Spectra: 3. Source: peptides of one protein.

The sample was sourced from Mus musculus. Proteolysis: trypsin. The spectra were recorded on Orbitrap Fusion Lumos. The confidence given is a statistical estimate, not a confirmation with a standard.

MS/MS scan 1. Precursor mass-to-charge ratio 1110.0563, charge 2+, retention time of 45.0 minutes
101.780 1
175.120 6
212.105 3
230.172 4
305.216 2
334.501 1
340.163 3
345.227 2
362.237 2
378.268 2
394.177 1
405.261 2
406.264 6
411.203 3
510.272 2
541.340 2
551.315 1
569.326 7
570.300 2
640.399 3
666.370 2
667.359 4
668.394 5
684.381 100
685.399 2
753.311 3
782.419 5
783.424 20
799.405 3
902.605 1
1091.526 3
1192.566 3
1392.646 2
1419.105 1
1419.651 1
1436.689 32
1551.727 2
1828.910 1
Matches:
#1 (tmtpro)-TYVDPFTYEDPNQAVR | 99%
Fragment ions: 175.120 -> y1; 212.105 -> internal PN; 305.216 -> intact tag; 340.163 -> internal PNQ; 345.227 -> y3; 378.268 -> a1; 406.264 -> b1; 411.203 -> internal PNQA; 510.272 -> internal PNQAV; 551.315 -> b2-H2O; 569.326 -> b2; 570.300 -> y5-NH3; 640.399 -> a3; 667.359 -> y6-NH3; 668.394 -> b3; 684.381 -> y6; 753.311 -> internal PFTYED; 783.424 -> b4; 799.405 -> y7; 1091.526 -> y9; 1192.566 -> y10; 1419.651 -> y12-NH3; 1436.689 -> y12; 1551.727 -> y13

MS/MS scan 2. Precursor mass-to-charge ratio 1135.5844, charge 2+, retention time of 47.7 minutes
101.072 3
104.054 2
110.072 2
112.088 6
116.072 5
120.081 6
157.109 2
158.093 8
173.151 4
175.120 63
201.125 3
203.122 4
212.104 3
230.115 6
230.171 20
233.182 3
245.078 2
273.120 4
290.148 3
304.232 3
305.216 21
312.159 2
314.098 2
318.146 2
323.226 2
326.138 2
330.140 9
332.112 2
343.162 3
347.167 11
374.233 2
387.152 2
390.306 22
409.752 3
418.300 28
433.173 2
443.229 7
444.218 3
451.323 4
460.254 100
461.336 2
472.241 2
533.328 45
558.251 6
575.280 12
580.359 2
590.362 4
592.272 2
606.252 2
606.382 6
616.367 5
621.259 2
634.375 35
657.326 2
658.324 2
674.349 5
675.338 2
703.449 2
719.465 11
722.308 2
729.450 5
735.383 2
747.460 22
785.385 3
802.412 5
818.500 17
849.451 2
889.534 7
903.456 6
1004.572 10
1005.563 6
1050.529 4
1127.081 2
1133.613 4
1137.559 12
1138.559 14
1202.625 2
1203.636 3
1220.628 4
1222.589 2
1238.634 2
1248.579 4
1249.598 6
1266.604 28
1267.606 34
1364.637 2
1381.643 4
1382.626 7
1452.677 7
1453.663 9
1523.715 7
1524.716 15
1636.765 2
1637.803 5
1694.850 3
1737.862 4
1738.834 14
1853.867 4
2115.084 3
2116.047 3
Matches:
#1 (tmtpro)-IDTIAADESFTQVDIGDR | 99%
Fragment ions: 101.072 -> imm Q; 112.088 -> imm R-NH3; 120.081 -> imm F; 157.109 -> y1-H2O; 158.093 -> y1-NH3; 175.120 -> y1; 212.104 -> internal TQ-H2O; 230.115 -> internal TQ; 245.078 -> internal DE; 273.120 -> y2-NH3; 290.148 -> y2; 305.216 -> intact tag; 314.098 -> internal DES-H2O; 330.140 -> y3-NH3; 332.112 -> internal DES; 343.162 -> internal QVD; 347.167 -> y3; 387.152 -> internal AADE; 390.306 -> a1; 418.300 -> b1; 443.229 -> y4-NH3; 460.254 -> y4; 533.328 -> b2; 558.251 -> y5-NH3; 575.280 -> y5; 606.382 -> a3; 616.367 -> b3-H2O; 634.375 -> b3; 657.326 -> y6-NH3; 674.349 -> y6; 719.465 -> a4; 729.450 -> b4-H2O; 747.460 -> b4; 785.385 -> y7-NH3; 802.412 -> y7; 818.500 -> b5; 889.534 -> b6; 903.456 -> y8; 1004.572 -> b7; 1050.529 -> y9; 1127.081 -> prec-NH3^2; 1133.613 -> b8; 1137.559 -> y10; 1138.559 -> y10+i; 1202.625 -> b9-H2O; 1203.636 -> b9-H2O+i; 1220.628 -> b9; 1248.579 -> y11-H2O; 1266.604 -> y11; 1267.606 -> y11+i; 1381.643 -> y12; 1452.677 -> y13; 1523.715 -> y14; 1636.765 -> y15; 1737.862 -> y16

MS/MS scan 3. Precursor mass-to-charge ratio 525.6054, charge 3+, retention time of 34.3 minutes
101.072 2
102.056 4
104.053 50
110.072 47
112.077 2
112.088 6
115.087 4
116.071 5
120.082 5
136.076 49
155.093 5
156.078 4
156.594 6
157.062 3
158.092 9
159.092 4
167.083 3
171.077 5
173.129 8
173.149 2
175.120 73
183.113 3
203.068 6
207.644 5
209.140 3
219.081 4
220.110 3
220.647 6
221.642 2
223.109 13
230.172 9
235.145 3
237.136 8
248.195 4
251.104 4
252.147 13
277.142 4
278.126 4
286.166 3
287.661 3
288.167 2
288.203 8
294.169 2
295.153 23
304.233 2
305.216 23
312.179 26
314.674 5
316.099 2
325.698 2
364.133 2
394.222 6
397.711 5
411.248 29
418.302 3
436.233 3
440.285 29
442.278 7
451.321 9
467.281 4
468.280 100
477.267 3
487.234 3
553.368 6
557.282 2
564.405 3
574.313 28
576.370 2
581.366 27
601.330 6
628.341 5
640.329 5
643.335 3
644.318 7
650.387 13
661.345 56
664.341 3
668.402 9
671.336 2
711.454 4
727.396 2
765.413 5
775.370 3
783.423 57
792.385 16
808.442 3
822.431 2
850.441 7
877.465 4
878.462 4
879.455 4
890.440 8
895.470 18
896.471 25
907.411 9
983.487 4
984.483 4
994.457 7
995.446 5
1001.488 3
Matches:
#1 (tmtpro)-YLSDMSYVHR | 99%
Fragment ions: 104.053 -> imm M; 110.072 -> imm H; 112.088 -> imm R-NH3; 136.076 -> imm Y; 156.594 -> y2^2; 158.092 -> y1-NH3; 175.120 -> y1; 203.068 -> internal SD; 209.140 -> internal VH-CO; 219.081 -> internal MS; 223.109 -> internal SY-CO; 237.136 -> internal VH; 251.104 -> internal SY; 287.661 -> y4^2; 294.169 -> y2-H2O; 295.153 -> y2-NH3; 305.216 -> intact tag; 312.179 -> y2; 394.222 -> y3-NH3; 411.248 -> y3; 440.285 -> a1; 468.280 -> b1; 487.234 -> internal SYVH; 553.368 -> a2; 557.282 -> y4-NH3; 574.313 -> y4; 581.366 -> b2; 643.335 -> y5-H2O; 644.318 -> y5-NH3; 650.387 -> b3-H2O; 661.345 -> y5; 668.402 -> b3; 765.413 -> b4-H2O; 783.423 -> b4; 792.385 -> y6; 907.411 -> y7; 983.487 -> b6-H2O; 984.483 -> b6-H2O+i

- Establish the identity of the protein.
  Ephrin type-A receptor 4 (Epha4, Q03137).

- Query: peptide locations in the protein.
  IDTIAADESFTQVDIGDR (145-162), TYVDPFTYEDPNQAVR (595-610), YLSDMSYVHR (736-745).

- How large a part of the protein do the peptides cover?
  The protein has 986 residues and they cover 44 of them (4%).